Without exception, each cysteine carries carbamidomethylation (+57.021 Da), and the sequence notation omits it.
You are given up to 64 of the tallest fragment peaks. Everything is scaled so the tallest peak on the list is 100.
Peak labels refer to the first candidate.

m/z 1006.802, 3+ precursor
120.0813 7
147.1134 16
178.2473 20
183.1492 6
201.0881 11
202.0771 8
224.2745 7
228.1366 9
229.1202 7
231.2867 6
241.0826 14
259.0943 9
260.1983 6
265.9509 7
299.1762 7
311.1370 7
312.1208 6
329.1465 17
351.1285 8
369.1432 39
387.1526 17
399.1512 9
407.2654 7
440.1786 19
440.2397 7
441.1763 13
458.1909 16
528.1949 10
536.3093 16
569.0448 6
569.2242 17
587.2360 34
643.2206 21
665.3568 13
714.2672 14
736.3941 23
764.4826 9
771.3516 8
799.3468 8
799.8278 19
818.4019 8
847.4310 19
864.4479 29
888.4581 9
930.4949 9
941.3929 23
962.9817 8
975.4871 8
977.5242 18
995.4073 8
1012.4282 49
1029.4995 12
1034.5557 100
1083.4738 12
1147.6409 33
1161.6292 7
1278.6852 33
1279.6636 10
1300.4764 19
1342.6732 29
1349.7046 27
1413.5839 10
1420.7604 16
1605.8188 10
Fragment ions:
120.0813	immonium F
147.1134	y1
201.0881	int(AE)
228.1366	int(LN)
241.0826	b2-H2O
259.0943	b2
260.1983	y2
311.1370	int(EQA-H2O)
329.1465	int(EQA)
369.1432	b3-H2O
387.1526	b3
399.1512	int(EPDG)
407.2654	y3
440.1786	b4-H2O
458.1909	b4
528.1949	int(PDGEE)
536.3093	y4
569.2242	b5-H2O
587.2360	b5
643.2206	int(PDGEED)
665.3568	y5
736.3941	y6
847.4310	y7-NH3
864.4479	y7
977.5242	y8
1034.5557	y9
1147.6409	y10
1278.6852	y11
1300.4764	b12
1349.7046	y12
1413.5839	b13
1420.7604	y13
1605.8188	y15
First choice: EEQAEPDGEEDALNAAAMLGIQAEEFLK
Conf.: very high
PTMs: none
Calculated monoisotopic mass: 3017.3812 Da
Intensity explained: 64%
Cleavages seen: 19 of 27
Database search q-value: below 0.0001
From protein: Myosin-3 (myo-3, P12844)
Species: Caenorhabditis elegans
Measured neutral mass: 3017.384 Da

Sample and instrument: The sample material stems from Caenorhabditis elegans. Experimental condition: material: whole body; genotype: wild type; treatment: Pseudomonas lurida MYb11; time: 12 h post L4 (young adult); medium: peptone-free medium plates. Peptides were generated by digestion with trypsin. MS/MS on Orbitrap Fusion Lumos, fragmentation by HCD.